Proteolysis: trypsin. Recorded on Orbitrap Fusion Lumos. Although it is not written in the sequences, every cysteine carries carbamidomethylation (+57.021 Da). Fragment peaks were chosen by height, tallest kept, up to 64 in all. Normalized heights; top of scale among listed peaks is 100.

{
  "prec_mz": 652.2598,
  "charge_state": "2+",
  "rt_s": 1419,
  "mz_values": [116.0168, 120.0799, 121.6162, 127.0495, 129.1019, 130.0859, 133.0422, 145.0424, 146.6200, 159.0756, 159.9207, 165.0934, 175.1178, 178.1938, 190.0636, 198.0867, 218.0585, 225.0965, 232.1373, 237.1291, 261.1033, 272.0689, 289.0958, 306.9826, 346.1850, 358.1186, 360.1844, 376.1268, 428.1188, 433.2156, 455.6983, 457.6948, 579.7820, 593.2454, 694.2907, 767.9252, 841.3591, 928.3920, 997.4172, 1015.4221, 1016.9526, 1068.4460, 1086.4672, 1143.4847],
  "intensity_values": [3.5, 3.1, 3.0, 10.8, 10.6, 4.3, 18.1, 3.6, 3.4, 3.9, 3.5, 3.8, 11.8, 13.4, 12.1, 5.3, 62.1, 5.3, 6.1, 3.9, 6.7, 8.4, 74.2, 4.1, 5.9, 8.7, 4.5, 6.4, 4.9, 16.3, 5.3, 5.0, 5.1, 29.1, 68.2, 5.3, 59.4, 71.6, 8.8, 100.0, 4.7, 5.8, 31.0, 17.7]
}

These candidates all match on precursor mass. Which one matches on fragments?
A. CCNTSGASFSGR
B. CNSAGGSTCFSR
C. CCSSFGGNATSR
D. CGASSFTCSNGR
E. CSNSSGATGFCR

Option: D; peptide: CGASSFTCSNGR.

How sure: 99%
Fragment matches: [(120.0799, "imm F"), (133.0422, "a1"), (159.0756, "internal AS"), (175.1178, "y1"), (190.0636, "a2"), (218.0585, "b2"), (232.1373, "y2"), (261.1033, "a3"), (289.0958, "b3"), (346.1850, "y3"), (358.1186, "b4-18"), (376.1268, "b4"), (433.2156, "y4"), (455.6983, "y8-18^2+"), (593.2454, "y5"), (694.2907, "y6"), (841.3591, "y7"), (928.3920, "y8"), (997.4172, "y9-18"), (1015.4221, "y9"), (1068.4460, "y10-18"), (1086.4672, "y10"), (1143.4847, "y11")]